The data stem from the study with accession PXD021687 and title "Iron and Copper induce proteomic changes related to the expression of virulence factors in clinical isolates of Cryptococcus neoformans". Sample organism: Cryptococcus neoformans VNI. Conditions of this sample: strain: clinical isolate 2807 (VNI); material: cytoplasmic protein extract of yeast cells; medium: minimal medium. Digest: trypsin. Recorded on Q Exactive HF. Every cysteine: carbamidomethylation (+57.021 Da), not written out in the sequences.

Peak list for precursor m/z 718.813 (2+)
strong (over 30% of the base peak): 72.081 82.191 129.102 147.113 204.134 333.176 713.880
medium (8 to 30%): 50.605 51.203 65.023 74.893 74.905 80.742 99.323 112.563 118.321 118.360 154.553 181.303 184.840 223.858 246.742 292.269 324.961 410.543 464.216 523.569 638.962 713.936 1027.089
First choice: VGDEEEDKAMEGK 90%
Mods: none
Calculated mass: 1435.6137 Da
Share of listed intensity explained: 33%
Backbone bonds with an ion: 4 of 12
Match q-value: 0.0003
Precursor neutral mass: 1435.611 Da
Stretches of unproven order: V1-A9
Interpreted peaks: 204.134 (y2), 129.102 (a2), 333.176 (y3), 72.081 (immonium V), 147.113 (y1), 464.216 (y4)